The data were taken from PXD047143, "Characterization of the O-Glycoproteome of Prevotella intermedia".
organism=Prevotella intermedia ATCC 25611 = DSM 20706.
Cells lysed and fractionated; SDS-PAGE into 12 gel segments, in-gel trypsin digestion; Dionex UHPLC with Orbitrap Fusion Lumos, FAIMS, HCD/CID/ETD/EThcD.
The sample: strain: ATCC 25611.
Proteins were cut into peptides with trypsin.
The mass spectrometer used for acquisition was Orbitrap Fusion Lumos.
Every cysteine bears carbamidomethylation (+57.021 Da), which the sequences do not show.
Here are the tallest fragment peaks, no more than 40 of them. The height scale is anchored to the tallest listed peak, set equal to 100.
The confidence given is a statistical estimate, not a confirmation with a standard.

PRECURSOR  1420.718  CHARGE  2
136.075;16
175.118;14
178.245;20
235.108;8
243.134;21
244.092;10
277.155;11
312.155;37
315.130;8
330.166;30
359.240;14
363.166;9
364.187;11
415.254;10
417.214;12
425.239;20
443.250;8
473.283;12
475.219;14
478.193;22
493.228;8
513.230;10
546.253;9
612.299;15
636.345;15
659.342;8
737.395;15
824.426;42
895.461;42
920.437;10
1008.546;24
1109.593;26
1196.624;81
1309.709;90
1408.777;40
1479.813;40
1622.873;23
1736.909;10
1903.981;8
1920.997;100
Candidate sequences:
#1 LESIYAQDPSNE(me)AVLSTLASTYNALR 90%
Mods: methylation on E12 | Chemical formula: C124H198N32O44 | Share of listed intensity explained: 94% | Cleavages seen: 19 of 25
Matched peaks: 175.118 is y1+ | 359.240 is y3+ | 473.283 is y4+ | 636.345 is y5+ | 737.395 is y6+ | 824.426 is y7+ | 895.461 is y8+ | 1008.546 is y9+ | 1109.593 is y10+ | 1196.624 is y11+ | 1309.709 is y12+ | 1408.777 is y13+ | 1479.813 is y14+ | 1622.873 is y15+ | 1736.909 is y16+ | 1920.997 is y18+ | 243.134 is b2+ | 330.166 is b3+ | 443.250 is b4+ | 920.437 is b8+ | 1903.981 is y18-NH3+ | 312.155 is b3-H2O+ | 425.239 is b4-H2O+ | 659.342 is b6-H2O+ | 415.254 is a4+ | 235.108 is int YA | 244.092 is int QD | 277.155 is int IY | 315.130 is int AQD | 363.166 is int YAQ | 364.187 is int SIY | 478.193 is int YAQD | 493.228 is int ESIY | 513.230 is int PSNE(me)A | 612.299 is int PSNE(me)AV | 136.075 is Y immonium